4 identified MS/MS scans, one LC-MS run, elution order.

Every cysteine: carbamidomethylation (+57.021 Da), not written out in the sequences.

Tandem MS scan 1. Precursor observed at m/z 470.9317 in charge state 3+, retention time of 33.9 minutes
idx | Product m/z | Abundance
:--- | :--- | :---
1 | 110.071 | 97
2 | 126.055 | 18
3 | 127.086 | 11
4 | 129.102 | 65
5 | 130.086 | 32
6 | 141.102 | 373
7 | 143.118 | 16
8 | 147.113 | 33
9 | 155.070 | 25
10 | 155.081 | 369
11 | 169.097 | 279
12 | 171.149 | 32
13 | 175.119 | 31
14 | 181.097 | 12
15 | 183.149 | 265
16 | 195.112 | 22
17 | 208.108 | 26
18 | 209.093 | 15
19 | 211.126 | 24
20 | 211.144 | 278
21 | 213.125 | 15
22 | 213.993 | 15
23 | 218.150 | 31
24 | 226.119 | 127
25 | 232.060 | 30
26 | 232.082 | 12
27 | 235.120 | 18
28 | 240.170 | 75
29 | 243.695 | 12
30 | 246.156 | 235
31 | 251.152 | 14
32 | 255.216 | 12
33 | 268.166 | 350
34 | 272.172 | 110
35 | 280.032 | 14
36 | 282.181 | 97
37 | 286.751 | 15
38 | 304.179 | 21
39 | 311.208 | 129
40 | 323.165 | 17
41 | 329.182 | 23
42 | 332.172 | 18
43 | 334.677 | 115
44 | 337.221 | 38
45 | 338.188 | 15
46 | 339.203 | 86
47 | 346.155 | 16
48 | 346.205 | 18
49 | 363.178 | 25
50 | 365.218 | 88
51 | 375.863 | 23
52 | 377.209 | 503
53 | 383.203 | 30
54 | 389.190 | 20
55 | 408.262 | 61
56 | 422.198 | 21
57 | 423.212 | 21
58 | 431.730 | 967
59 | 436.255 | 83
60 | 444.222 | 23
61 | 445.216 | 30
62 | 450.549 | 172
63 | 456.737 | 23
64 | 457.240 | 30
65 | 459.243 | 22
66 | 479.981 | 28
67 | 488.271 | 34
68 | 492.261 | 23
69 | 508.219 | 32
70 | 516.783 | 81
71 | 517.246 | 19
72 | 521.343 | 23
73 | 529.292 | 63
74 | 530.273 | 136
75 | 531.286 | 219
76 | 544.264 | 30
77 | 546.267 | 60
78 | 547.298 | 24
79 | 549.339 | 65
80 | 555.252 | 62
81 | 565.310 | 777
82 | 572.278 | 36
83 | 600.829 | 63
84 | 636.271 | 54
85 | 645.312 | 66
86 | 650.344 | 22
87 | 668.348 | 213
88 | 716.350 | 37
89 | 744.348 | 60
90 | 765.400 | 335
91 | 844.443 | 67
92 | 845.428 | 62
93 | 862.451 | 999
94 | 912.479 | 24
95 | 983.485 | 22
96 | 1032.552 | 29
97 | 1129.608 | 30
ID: LPAPGLPPHGQQAK (confidence 99%)
Peak annotations: 147.113: y1+ +K, 218.150: y2+ +A, 346.205: y3+ +Q, 531.286: y5+ +GQ, 668.348: y6+ +H, 334.677: y6++, 765.400: y7+ +P, 383.203: y7++, 862.451: y8+ +P, 431.730: y8++, 488.271: y9++ +L, 1032.552: y10+ +G, 516.783: y10++, 1129.608: y11+ +P, 565.310: y11++, 377.209: y11+++, 600.829: y12++ +A, 211.144: b2+ +LP, 282.181: b3+ +A, 436.255: b5+ +PG, 549.339: b6+ +L, 129.102: y1-H2O+, 130.086: y1-NH3+, 329.182: y3-NH3+, 457.240: y4-NH3+, 845.428: y8-NH3+, 423.212: y8-NH3++, 183.149: a2+, 408.262: a5+, 521.343: a6+, 127.086: int(PG-CO), 141.102: int(PA-CO), 155.081: int(PG), 169.097: int(PA), 195.112: int(PP), 226.119: int(APG), 235.120: int(PH), 268.166: int(PGL), 332.172: int(PPH), 339.203: int(APGL), 365.218: int(PGLP), 389.190: int(PPHG), 645.312: int(PPHGQQ), 110.071: imm(H)

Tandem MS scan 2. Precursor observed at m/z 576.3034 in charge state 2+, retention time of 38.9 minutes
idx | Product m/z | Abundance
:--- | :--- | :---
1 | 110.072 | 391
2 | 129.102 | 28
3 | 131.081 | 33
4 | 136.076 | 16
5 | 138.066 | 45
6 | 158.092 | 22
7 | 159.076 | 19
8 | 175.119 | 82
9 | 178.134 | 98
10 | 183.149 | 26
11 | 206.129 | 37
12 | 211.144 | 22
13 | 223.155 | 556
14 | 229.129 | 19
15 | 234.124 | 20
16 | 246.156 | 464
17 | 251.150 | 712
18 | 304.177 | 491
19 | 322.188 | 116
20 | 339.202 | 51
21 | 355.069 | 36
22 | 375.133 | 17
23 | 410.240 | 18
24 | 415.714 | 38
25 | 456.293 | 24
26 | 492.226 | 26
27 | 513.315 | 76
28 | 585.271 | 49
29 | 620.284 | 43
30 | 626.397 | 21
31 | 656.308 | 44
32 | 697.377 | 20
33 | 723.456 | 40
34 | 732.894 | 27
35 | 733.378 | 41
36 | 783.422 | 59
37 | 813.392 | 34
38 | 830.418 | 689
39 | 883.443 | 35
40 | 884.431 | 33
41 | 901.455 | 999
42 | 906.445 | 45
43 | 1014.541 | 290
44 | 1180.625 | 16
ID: HLAPLQMDAR (confidence 99%)
Peak annotations: 175.119: y1+ +R, 246.156: y2+ +A, 492.226: y4+ +MD, 620.284: y5+ +Q, 830.418: y7+ +PL, 415.714: y7++, 901.455: y8+ +A, 1014.541: y9+ +L, 251.150: b2+ +HL, 322.188: b3+ +A, 906.445: b8+, 158.092: y1-NH3+, 229.129: y2-NH3+, 813.392: y7-NH3+, 883.443: y8-H2O+, 884.431: y8-NH3+, 304.177: b3-H2O+, 223.155: a2+, 183.149: int(PL-CO), 211.144: int(PL), 339.202: int(PLQ), 375.133: int(QMD), 410.240: int(APLQ), 585.271: int(PLQMD), 656.308: int(PLQMDA), 110.072: imm(H)
Further peaks fit a co-eluting peptide: PSGSTPLGPLAR/2 at m/z 576.82, with 456.293: y4+, 513.315: y5+, 626.397: y6+, 723.456: y7+

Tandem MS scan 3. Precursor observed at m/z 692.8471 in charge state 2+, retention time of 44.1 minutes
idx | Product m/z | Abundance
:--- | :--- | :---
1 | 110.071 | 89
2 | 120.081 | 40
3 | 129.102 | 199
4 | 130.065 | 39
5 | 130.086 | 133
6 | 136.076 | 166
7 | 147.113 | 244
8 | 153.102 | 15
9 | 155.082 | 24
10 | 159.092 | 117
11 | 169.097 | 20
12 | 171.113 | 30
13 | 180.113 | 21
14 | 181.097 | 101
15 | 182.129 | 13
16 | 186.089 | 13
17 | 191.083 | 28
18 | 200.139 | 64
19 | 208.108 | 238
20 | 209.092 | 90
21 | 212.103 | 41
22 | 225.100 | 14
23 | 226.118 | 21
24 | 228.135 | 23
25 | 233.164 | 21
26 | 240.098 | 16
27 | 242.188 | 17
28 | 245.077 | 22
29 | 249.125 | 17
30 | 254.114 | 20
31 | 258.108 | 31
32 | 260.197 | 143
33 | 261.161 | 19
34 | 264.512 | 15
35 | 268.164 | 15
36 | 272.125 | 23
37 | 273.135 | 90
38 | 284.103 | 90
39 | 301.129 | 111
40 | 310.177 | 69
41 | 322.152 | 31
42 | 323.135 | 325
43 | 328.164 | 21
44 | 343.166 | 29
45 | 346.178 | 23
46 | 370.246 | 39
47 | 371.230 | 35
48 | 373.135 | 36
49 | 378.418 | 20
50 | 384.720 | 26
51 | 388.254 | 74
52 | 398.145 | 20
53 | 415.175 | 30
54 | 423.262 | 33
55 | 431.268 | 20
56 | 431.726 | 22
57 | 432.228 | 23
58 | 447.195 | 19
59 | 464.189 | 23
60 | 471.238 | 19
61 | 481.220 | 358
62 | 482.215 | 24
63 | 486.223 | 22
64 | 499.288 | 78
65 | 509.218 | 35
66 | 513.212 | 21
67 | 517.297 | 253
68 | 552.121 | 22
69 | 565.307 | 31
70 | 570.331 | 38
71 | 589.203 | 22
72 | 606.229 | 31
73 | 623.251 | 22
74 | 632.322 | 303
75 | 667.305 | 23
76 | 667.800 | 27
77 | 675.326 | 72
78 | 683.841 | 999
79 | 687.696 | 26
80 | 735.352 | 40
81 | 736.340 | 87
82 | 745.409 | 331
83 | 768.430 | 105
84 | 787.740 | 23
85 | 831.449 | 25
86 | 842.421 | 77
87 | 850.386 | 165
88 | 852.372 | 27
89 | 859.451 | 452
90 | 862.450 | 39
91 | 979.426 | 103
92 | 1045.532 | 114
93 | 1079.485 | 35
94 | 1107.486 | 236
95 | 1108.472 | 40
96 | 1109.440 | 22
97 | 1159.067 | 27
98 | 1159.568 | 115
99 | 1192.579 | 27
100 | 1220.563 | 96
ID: QPNWNLDEQLK (confidence 99%)
Peak annotations: 147.113: y1+ +K, 260.197: y2+ +L, 388.254: y3+ +Q, 517.297: y4+ +E, 632.322: y5+ +D, 745.409: y6+ +L, 859.451: y7+ +N, 1045.532: y8+ +W, 1159.568: y9+ +N, 226.118: b2+ +QP, 129.102: y1-H2O+, 130.086: y1-NH3+, 242.188: y2-H2O+, 370.246: y3-H2O+, 371.230: y3-NH3+, 499.288: y4-H2O+, 842.421: y7-NH3+, 208.108: b2-H2O+, 209.092: b2-NH3+, 322.152: b3-H2O+, 323.135: b3-NH3+, 509.218: b4-NH3+, 623.251: b5-NH3+, 735.352: b6-H2O+, 736.340: b6-NH3+, 850.386: b7-H2O+, 979.426: b8-H2O+, 1107.486: b9-H2O+, 1108.472: b9-NH3+, 1220.563: b10-H2O+, 683.841: precursor-H2O++, 200.139: int(NL-CO), 212.103: int(PN), 228.135: int(NL), 240.098: int(EQ-H2O), 245.077: int(DE), 258.108: int(EQ), 273.135: int(NW-CO), 301.129: int(NW), 373.135: int(DEQ), 415.175: int(NWN), 159.092: imm(W)

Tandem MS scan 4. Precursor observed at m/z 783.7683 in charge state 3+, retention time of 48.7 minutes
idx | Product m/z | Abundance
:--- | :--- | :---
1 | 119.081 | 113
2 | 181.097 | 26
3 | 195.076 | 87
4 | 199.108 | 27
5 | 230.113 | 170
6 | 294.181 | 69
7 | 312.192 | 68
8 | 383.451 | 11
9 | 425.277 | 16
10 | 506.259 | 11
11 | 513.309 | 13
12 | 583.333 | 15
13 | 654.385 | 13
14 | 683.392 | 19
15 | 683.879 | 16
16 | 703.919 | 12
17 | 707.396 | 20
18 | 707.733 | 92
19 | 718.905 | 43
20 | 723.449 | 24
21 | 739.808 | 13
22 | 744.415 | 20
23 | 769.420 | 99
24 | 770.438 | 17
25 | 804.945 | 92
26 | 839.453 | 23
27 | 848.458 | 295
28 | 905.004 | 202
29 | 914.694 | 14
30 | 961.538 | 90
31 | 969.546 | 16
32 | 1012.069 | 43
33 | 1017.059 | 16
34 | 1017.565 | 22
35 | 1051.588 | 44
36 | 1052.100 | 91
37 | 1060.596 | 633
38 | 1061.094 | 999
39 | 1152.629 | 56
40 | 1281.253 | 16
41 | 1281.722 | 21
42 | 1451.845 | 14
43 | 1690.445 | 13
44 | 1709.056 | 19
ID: TQPTLLSATAGRPSGSTPLGPLAR (confidence 99%)
Peak annotations: 513.309: y5+, 723.449: y7+ +PL, 1152.629: y12+, 683.392: y14++ +GR, 718.905: y15++ +A, 769.420: y16++ +T, 804.945: y17++ +A, 848.458: y18++ +S, 905.004: y19++ +L, 961.538: y20++ +L, 1012.069: y21++ +T, 1060.596: y22++ +P, 707.396: y22+++, 230.113: b2+ +TQ, 654.385: b6+, 839.453: y18-H2O++, 1051.588: y22-H2O++, 1052.100: y22-NH3++, 181.097: int(PT-H2O), 199.108: int(PT), 294.181: int(PTL-H2O), 312.192: int(PTL), 425.277: int(PTLL), 1061.094: y22++ M+1

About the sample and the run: Organism of origin: Homo sapiens. Fragmentation = HCD.